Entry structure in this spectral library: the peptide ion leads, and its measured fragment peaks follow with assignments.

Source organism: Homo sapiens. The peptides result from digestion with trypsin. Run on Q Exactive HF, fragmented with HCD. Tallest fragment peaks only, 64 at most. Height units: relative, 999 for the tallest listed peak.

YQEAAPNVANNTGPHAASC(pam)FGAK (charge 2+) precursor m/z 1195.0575
181.0976	87	?
212.1033	87	internal PN
258.1090	63	internal QE
272.1244	56	internal EAA
275.1037	64	b2-17
275.1716	113	y3
292.1296	328	b2
311.1716	99	internal PNV
312.1189	53	?
329.1465	78	internal QEA
382.2157	52	?
383.1570	80	?
400.1827	88	internal QEAA
421.1719	203	b3
422.2371	82	y4
492.2099	231	b4
518.2243	78	?
535.2504	97	a5
563.2469	218	b5
596.2872	83	y5
683.3187	185	y6
754.3572	212	y7
825.3931	158	y8
873.4050	80	b8
904.9327	69	y18-18^2+
905.4255	199	y18-17^2+
913.9346	760	y18^2+
940.9387	53	y19-17^2+
949.4563	170	y19^2+
984.9760	68	y20^2+
985.4689	102	y20^2+ isotope
1041.4750	49	b10-17
1049.4923	99	y21^2+
1059.5037	225	y10
1073.5114	73	?
1116.5267	292	y11
1144.5598	81	?
1177.5494	80	?
1186.0729	49	?
1186.5502	189	precursor-17^2+
1217.5737	196	y12
1331.6157	162	y13
1428.6187	52	?
1445.6598	259	y14
1499.6796	75	y15-17
1516.7009	475	y15
1615.7740	105	y16
1635.7411	55	b16
1636.7695	52	?
1680.7462	51	?
1729.8226	62	y17
1808.9449	52	?
1809.8517	237	y18-17
1810.8325	169	?
1811.8127	63	?
1826.8776	999	y18
1828.8351	371	?
1897.9182	120	?
1898.8986	117	?
1899.8641	61	?
1968.9553	64	y20
1969.9341	51	?
2098.0173	52	?
2098.9688	57	?
Estimated probability: 90%